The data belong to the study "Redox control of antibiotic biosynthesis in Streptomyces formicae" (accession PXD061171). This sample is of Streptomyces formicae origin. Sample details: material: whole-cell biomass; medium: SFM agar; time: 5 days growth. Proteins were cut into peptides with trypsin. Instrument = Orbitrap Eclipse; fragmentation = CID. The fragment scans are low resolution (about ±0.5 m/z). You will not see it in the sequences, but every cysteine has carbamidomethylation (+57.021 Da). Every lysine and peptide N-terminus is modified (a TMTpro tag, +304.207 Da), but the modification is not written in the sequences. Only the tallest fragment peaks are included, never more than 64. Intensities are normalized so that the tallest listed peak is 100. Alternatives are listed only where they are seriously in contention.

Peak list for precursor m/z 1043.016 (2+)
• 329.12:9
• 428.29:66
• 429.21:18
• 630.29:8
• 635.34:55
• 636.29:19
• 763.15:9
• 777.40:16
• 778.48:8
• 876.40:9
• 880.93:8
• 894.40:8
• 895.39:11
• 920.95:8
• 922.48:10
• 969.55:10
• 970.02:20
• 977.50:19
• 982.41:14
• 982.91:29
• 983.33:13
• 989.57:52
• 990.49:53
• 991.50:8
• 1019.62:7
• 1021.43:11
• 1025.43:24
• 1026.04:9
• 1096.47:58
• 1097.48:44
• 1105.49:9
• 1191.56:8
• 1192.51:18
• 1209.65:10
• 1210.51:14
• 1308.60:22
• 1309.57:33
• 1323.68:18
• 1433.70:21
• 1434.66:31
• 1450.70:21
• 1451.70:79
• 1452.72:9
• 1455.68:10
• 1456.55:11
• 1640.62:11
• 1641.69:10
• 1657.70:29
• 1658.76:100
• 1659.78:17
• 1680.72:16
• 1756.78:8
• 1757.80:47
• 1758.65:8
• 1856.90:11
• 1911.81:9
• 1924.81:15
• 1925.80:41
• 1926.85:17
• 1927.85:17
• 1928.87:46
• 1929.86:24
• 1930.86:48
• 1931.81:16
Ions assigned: 329.12 is y3 +PGR | 428.29 is y4 +V | 630.29 is y6 +SD | 777.40 is y7 +F | 989.57 is y9 +LV | 1191.56 is y11 +SD | 1450.70 is y13 +QM | 635.34 is b3 +TND | 894.40 is b5 +QM | 1096.47 is b7 +SD | 1209.65 is b8 +L | 1308.60 is b9 +V | 1455.68 is b10 +F | 1657.70 is b12 +SD | 1756.78 is b13 +V | 1433.70 is y13-NH3 | 1192.51 is b8-NH3 | 876.40 is b5-H2O or y8 | 429.21 is y4 isotope | 636.29 is b3 isotope | 778.48 is y7 isotope | 1097.48 is b7 isotope | 1456.55 is b10 isotope
Assignment: TNDQMSDLVFSDVPGR, 99%
PTMs: only the fixed ones
Elemental formula: C82[13C]7H142N22[15N]2O31S
Bond coverage: 8 of 15
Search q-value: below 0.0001
Precursor neutral mass: 2084.017 Da
Residues whose order the peaks leave open: T1-D3, Q4-M5, S6-D7, S11-D12, P14-R16